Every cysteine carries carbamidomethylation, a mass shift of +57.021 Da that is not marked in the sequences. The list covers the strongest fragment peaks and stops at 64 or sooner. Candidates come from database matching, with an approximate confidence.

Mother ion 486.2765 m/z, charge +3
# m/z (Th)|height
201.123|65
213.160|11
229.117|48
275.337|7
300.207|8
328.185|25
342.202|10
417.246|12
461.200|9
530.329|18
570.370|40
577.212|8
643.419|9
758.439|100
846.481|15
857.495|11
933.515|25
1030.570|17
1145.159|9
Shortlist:
#1 DLVVPSFEPAVKR: 99%
Formula: C67H109N17O19
Calculated monoisotopic mass: 1455.8086 Da
Mass error: -0.6 ppm
Intensity explained: 57%
Backbone bonds with an ion: 6 of 12
Protein: Phycobiliprotein ApcE (apcE, O68973)
Position in protein: 874-886
Observed mass: 1455.808 Da
Assignments: 201.123 a2; 213.160 int LV; 229.117 b2; 328.185 b3; 461.200 int PSFE; 570.370 y5; 846.481 y7; 933.515 y8; 1030.570 y9

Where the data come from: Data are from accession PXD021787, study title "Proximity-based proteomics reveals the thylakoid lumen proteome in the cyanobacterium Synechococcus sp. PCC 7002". Species in the dataset: Synechococcus sp. and Picosynechococcus sp. PCC 7002. Conditions of this sample: strain: PCC 7002; material: cells; medium: A+ medium, 37 °C, continuous light; treatment: biotin-phenol 2.5 mM 30 min then H2O2 10 mM 1 min (APEX2 labelling); extract: streptavidin enrichment of biotinylated proteins, on-bead trypsin digest. The protease here was trypsin. Recorded on Q Exactive HF-X. Note that fragments of known charge are reported as if singly charged.